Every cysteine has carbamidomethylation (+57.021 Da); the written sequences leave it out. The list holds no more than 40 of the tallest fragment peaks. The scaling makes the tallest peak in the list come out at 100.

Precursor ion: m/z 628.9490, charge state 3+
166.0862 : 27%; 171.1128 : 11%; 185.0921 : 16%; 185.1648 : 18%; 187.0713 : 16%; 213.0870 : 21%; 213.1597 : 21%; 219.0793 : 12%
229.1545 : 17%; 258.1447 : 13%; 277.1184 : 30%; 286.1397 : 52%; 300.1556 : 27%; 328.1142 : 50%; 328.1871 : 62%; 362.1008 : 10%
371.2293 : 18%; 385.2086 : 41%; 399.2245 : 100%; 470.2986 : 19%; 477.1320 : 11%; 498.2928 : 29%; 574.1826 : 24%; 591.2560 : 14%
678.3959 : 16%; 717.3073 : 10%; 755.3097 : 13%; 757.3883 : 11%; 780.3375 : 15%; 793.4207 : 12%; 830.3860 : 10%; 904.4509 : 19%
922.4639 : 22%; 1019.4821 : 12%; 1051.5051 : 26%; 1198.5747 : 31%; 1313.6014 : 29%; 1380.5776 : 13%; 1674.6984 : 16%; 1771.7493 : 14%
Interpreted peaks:
166.0862,y1+ +F
678.3959,y5+
793.4207,y6+ +D
922.4639,y7+ +E
1051.5051,y8+ +E
1198.5747,y9+ +F
1313.6014,y10+ +D
780.3375,y12++ +DM
1674.6984,y13+ +D
1771.7493,y14+ +P
591.2560,y14+++
277.1184,y2-H2O+
904.4509,y7-H2O+
328.1142,internal PDD
362.1008,internal DDM
477.1320,internal DDMD
574.1826,internal PDDMD
Interpretation: IPDDMDFEEDRVKEF (0.99)
Formula: C82H121N19O30S; Theoretical neutral mass: 1883.8247 Da; Share of listed intensity explained: 39%; Bonds covered: 10 of 14; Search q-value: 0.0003; From protein: NUC153 domain-containing protein (CELE_F58B3.4, Q20969); Location: 331-345

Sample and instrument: Sample organism: Caenorhabditis elegans. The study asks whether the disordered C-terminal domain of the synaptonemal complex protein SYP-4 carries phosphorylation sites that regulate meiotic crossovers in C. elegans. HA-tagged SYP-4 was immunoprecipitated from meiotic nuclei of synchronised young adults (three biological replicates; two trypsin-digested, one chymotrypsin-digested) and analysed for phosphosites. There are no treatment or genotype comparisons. Conditions of this sample: strain: syp-4::ha(ie29); gfp::cosa-1(meIs8); genotype: HA-tagged SYP-4, GFP-tagged COSA-1; material: meiotic nuclei from germline; time: young adult (48 hours after L1); medium: peptone-enriched nematode growth medium with E. coli OP50; treatment: bait: anti-HA antibody (SYP-4::HA); extract: anti-HA immunoprecipitation, in-gel digestion. The proteins were cleaved with chymotrypsin.